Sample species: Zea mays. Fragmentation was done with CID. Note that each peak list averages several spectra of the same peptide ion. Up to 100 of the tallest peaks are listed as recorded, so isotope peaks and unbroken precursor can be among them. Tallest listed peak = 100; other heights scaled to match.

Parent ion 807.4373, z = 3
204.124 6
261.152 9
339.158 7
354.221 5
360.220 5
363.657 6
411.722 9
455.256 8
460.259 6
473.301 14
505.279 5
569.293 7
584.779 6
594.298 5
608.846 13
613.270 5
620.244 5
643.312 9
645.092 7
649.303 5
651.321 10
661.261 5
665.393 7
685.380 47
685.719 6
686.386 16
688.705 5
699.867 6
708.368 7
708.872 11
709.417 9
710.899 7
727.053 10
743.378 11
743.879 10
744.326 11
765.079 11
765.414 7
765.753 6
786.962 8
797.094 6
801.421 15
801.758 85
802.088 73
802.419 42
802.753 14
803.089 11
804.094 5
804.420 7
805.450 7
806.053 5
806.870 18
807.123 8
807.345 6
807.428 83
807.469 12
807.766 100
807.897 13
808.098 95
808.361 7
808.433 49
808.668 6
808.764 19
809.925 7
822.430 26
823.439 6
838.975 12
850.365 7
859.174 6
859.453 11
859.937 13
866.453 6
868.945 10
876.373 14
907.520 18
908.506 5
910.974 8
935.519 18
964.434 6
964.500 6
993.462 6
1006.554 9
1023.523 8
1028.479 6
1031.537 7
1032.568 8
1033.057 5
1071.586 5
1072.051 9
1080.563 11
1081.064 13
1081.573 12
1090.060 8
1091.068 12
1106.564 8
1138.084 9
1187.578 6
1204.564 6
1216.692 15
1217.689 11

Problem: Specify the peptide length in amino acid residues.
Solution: Number of residues: 21.

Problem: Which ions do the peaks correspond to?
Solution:
261.15  y2 +NK
360.22  y3 +V
473.30  y4 +L
685.38  y6 +PD
822.43  y7 +H
411.72  y7++
935.52  y8 +L
1006.55  y9 +A
1216.69  y11 +PL
608.85  y11++
665.39  y12++ +L
838.98  y15++ +FIS
907.52  y16++ +H
1032.57  y18++ +YS
688.71  y18+++
1090.06  y19++ +D
727.05  y19+++
744.33  b6
1204.56  b10
651.32  b11++ +P
743.38  b13++ +LA
1080.56  b19++
1138.08  y20-NH3++
339.16  b3-H2O
363.66  b6-H2O++
1187.58  b10-NH3
859.45  b15-H2O++
859.94  b15-NH3++
1072.05  b19-NH3++
801.42  parent-H2O+++
801.76  parent-NH3+++
807.43  parent+++
686.39  y6 13C
743.88  b13++ 13C
802.09  parent-NH3+++ 13C
802.42  parent-NH3+++ 13C2
802.75  parent-NH3+++ 13C3
807.77  parent+++ 13C
808.10  parent+++ 13C2
808.43  parent+++ 13C3
823.44  y7 13C
1033.06  y18++ 13C
1081.06  b19++ 13C
1081.57  b19++ 13C2
1217.69  y11 13C

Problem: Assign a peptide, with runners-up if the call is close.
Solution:
1. QLDYSHFISLPLALHPDLVNK (high, 99%)